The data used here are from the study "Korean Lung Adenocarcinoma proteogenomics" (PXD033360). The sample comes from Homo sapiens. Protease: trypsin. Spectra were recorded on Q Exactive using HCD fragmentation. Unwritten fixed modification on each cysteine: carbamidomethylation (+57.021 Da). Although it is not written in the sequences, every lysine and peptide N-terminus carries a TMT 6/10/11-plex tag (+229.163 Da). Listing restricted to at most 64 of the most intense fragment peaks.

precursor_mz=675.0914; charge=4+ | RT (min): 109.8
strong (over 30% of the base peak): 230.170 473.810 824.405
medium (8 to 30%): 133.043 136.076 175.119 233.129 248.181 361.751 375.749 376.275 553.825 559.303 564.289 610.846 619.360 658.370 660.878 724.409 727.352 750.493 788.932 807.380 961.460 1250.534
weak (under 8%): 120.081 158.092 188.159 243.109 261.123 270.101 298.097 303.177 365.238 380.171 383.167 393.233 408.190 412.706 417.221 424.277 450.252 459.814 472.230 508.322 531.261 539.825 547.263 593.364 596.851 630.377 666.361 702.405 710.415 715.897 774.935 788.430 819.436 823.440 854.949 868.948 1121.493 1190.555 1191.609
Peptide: YKPVCNQVECHPYFNQR - confident, 99%
Chemical formula: C114[13C]8H183N31[15N]2O32S2 | Mass error: +0.3 ppm | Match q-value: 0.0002 | Measured neutral mass: 2696.336 Da | Order not shown by the fragments: Q7-V8
What each peak is:
120.081 → imm. F
133.043 → imm. C(cam)
136.076 → imm. Y
158.092 → y1-NH3
175.119 → y1
230.170 → intact tag
233.129 → int(PY-CO)
243.109 → int(NQ)
261.123 → int(PY)
270.101 → int(CH-CO)
298.097 → int(CH)
303.177 → y2
365.238 → a1
375.749 → b2++
393.233 → b1
408.190 → int(PYF)
412.706 → y6++
417.221 → y3
424.277 → b3++
473.810 → b4++
547.263 → y4-NH3
553.825 → b5++
564.289 → y4
610.846 → b6++
666.361 → b7-NH3++
715.897 → b8-NH3++
724.409 → b8++
727.352 → y5
750.493 → b2
788.932 → b9++
807.380 → y6-NH3
824.405 → y6
868.948 → b10++
961.460 → y7
1121.493 → y8
1250.534 → y9